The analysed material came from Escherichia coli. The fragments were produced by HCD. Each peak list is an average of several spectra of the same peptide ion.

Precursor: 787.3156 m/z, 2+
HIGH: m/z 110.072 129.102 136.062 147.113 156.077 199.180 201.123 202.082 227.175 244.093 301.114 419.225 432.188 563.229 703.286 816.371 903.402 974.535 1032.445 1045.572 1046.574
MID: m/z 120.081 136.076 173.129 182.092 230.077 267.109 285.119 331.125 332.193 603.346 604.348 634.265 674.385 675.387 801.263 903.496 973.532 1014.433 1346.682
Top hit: ISNEESIS[Phospho]AMFEH
Confidence in the match: 99%
Share of listed intensity explained: 48% | Protein: Ribose-phosphate pyrophosphokinase (prs, P0A717) | Location: 303-315 | Order not fixed by the main ion series: I1-S2, N3-I7
Ions assigned:
110.072  immonium H
120.081  immonium F
156.077  y1
173.129  a2
201.123  b2
202.082  internal-SN
244.093  internal-NE
267.109  y2-H2O
285.119  y2
331.125  internal-SNE
432.188  y3
563.229  y4
634.265  y5
703.286  y6-H3PO4
801.263  y6
816.371  y7-H3PO4
903.402  y8-H3PO4
1032.445  y9-H3PO4